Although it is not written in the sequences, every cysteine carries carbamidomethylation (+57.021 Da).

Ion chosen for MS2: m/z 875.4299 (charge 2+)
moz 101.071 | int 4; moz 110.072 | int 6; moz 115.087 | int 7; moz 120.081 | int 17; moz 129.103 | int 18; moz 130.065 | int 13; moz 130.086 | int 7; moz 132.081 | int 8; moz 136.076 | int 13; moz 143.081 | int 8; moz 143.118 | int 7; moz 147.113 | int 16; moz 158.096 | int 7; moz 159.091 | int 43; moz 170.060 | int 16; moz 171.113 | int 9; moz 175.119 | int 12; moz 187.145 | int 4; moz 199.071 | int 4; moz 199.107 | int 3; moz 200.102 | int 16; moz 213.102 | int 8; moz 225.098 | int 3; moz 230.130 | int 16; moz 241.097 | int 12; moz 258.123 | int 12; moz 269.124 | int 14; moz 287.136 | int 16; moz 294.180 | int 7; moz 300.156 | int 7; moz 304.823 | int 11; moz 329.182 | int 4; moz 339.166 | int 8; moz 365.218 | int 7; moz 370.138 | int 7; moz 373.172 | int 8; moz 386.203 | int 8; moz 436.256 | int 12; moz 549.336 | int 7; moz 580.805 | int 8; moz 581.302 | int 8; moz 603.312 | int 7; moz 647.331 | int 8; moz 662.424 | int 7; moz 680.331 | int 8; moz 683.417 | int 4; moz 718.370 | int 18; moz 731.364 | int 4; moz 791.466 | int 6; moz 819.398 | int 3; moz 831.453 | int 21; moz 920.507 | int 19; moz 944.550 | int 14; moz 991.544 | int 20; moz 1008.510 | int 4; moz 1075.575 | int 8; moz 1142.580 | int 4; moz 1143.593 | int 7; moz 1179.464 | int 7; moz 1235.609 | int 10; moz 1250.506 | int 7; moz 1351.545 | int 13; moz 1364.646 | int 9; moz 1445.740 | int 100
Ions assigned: 147.113 y1, 647.331 y6, 718.370 y7, 831.453 y8, 944.550 y9, 1075.575 y10, 1235.609 y11, 1364.646 y12, 143.081 b1, 287.136 b3, 386.203 b4, 129.103 y1-H2O, 130.086 y1-NH3, 269.124 b3-H2O, 115.087 a1, 373.172 internal SGVE
Possible peptides:
- [Carbamyl]-VSGVECMIIANDATVK (prob. 99%)
Monoisotopic mass: 1748.8437 Da; Error: +0.9 ppm; Intensity explained: 26%; Bonds covered: 10 of 15; Protein: Methylcrotonoyl-CoA carboxylase beta chain, mitochondrial (MCCC2, Q9HCC0); Location: 126-141; Protein's organism: Homo sapiens; Neutral mass: 1748.845 Da; Order not fixed by the main ion series: S2-G3, N11-V15

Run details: Source organism: Homo sapiens. Recorded for this sample: material: liver tissue; method: LC-MS/MS, Q Exactive HF. Protein cleavage by trypsin. Fragmentation used: HCD.